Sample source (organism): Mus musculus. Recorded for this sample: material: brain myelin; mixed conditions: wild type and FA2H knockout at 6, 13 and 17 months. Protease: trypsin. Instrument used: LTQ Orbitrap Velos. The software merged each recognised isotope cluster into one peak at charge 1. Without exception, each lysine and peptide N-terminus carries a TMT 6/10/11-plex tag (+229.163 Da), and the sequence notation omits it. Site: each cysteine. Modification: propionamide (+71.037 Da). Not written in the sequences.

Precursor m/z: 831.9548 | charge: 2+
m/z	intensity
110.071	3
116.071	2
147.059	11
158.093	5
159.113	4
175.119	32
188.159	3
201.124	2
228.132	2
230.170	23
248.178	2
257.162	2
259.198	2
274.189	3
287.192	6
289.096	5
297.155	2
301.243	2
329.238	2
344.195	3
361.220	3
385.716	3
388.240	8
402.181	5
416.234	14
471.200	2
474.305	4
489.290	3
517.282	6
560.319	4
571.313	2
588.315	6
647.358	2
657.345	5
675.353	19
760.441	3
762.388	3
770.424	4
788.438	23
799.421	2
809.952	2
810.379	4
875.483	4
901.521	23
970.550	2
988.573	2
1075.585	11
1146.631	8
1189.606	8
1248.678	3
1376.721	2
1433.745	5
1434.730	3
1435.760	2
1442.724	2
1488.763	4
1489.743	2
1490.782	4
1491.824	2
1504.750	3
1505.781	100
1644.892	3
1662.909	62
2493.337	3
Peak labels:
- 158.09: y1-NH3
- 175.12: y1
- 201.12: internal-SL
- 230.17: whole tag
- 257.16: y2-NH3
- 259.20: a1
- 274.19: y2
- 287.19: b1
- 289.10: internal-CN
- 344.20: y3-NH3
- 361.22: y3
- 388.24: a2
- 402.18: internal-LCN
- 416.23: b2
- 474.31: y4
- 489.29: a3
- 517.28: b3
- 588.32: b4
- 647.36: a5
- 657.35: b5-H2O
- 675.35: b5
- 760.44: a6
- 762.39: y6
- 770.42: b6-H2O
- 788.44: b6
- 875.48: y7
- 901.52: b7
- 970.55: y8-H2O
- 988.57: y8
- 1146.63: y10
- 1189.61: b9
- 1376.72: y12
- 1662.91: p
Proposed peptide: GETASLLCNISVR
Confidence: 99%
Chemical formula: C67[13C]4H124N19[15N]O23S
Calculated mass: 1661.8973 Da
Precursor error: -1.4 ppm
Cleavages seen: 11 of 12
Protein: Immunoglobulin superfamily member 8 (Igsf8, Q8R366)
Protein positions: 453-465
Species: Mus musculus
Residues whose order the peaks leave open: C8-N9